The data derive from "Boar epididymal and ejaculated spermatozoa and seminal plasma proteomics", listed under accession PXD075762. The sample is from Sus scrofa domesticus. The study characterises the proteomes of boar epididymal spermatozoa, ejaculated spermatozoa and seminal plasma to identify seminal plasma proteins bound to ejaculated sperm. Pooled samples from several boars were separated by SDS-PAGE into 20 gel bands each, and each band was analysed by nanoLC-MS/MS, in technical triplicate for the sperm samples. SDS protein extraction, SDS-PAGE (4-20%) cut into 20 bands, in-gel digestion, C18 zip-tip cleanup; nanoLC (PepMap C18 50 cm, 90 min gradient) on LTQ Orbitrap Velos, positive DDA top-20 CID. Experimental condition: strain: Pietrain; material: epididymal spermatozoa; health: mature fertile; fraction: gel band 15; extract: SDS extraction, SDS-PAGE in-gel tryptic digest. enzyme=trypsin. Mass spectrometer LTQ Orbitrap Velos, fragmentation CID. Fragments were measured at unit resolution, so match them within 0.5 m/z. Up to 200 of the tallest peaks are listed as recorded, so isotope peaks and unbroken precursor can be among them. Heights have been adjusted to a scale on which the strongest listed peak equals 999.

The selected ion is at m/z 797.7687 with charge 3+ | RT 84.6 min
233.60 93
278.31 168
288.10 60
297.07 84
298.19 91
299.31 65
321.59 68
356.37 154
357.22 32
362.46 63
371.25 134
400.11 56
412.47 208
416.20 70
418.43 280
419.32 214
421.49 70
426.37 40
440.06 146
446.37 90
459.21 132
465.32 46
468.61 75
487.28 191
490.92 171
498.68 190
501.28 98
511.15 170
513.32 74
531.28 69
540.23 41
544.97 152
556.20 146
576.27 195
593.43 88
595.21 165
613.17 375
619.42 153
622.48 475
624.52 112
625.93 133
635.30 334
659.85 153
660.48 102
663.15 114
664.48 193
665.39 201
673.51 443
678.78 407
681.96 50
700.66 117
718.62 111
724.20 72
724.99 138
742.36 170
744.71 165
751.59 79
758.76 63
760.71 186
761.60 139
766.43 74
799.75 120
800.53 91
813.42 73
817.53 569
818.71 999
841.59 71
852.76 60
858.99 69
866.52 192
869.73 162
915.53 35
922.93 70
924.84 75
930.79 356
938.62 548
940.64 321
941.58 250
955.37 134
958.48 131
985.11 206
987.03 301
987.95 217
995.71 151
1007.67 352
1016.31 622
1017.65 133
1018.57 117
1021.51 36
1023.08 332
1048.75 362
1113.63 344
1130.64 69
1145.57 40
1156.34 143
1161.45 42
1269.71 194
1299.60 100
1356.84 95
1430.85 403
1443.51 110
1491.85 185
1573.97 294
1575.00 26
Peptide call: TPFISPLLASQSMSIGTQIGTLK selected as M+1
Match confidence: 75%
Next best: TPFISPLLASQ[Deamidated]SMSIGTQIGTLK (prob. 15%)
The 1 Da shift has two readings: isotope or deamidation.
Observed mass: 2390.284 Da (M+1 peak)
Fragment assignments (top candidate):
| m/z | ion |
|---|---|
| 418.43 | y(4) |
| 613.17 | b(12)-18(2+) |
| 673.51 | y(13)-18(2+) |
| 678.78 | b(13)-18(2+) |
| 760.71 | y(7) |
| 817.53 | y(8) |
| 841.59 | a(8) |
| 866.52 | b(17)(2+) |
| 869.73 | b(8) |
| 930.79 | b(18)(2+) or y(9) |
| 940.64 | b(9) |
| 987.03 | b(19)(2+) |
| 1017.65 | y(10) |
| 1023.08 | y(20)(2+) |
| 1113.63 | b(22)-18(2+) |
| 1356.84 | b(13)-17 |
| 1573.97 | b(15) |
| 1575.00 | b(15)+i |